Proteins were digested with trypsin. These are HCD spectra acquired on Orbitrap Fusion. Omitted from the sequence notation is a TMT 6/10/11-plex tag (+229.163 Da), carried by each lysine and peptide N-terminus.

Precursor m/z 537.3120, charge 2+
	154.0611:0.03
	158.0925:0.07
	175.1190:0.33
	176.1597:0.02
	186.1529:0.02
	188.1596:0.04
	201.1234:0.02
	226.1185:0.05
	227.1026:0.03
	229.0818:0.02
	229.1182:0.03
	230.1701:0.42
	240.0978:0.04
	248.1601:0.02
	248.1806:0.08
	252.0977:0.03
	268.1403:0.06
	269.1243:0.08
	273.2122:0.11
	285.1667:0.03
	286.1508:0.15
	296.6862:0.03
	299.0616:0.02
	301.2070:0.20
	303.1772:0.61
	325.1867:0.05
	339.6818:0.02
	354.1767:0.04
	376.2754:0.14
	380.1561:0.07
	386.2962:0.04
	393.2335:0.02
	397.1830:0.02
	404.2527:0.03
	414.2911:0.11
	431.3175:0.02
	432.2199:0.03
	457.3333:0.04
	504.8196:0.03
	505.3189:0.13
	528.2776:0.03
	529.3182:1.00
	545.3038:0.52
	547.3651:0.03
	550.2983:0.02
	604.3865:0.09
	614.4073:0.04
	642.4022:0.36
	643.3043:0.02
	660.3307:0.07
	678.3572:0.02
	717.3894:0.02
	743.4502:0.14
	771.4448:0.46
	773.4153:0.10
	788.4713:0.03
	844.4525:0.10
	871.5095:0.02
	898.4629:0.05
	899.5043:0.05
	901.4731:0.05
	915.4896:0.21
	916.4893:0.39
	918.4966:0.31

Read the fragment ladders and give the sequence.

With a charge of 2+, the precursor at m/z 537.3120 amounts to 1072.609 Da as a neutral molecule.

Beginning at water plus a proton (19.018), read the y ions from the C-terminus:
y1 175.1190: +156.1012 = R
y2 303.1772: +128.0582 = Q
y3 432.2199: +129.0427 = E
y4 545.3038: +113.0839 = L/I
y5 660.3307: +115.0269 = D
y6 773.4153: +113.0846 = L/I
Final y -> MH+: 300.20 = A with the terminal +229.16

In the b series, reading runs from the N-terminus and begins at a proton (1.007):
b1 301.2070: +300.1997 = A with the terminal +229.16
b2 414.2911: +113.0841 = L/I
b3 529.3182: +115.0271 = D
b4 642.4022: +113.0840 = L/I
b5 771.4448: +129.0426 = E
b6 899.5043: +128.0595 = Q
Between the last b ion and the whole peptide (MH+ - H2O): 156.10 = R

For the matched peptide, ALDLEQR, the calculated mass is 1072.608 Da. Caveat: nothing in these steps tells L from I.

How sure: 99%
Peak annotations: y1-NH3 (158.0925), y1 (175.1190), internal LD-CO (201.1234), internal LD (229.1182), cleaved tag (230.1701), a1 (273.2122), y2-H2O (285.1667), y2-NH3 (286.1508), b1 (301.2070), y2 (303.1772), a2 (386.2962), b2 (414.2911), y3 (432.2199), y4-NH3 (528.2776), b3 (529.3182), y4 (545.3038), a4 (614.4073), b4 (642.4022), y5-NH3 (643.3043), y5 (660.3307), a5 (743.4502), b5 (771.4448), y6 (773.4153), a6 (871.5095), b6 (899.5043)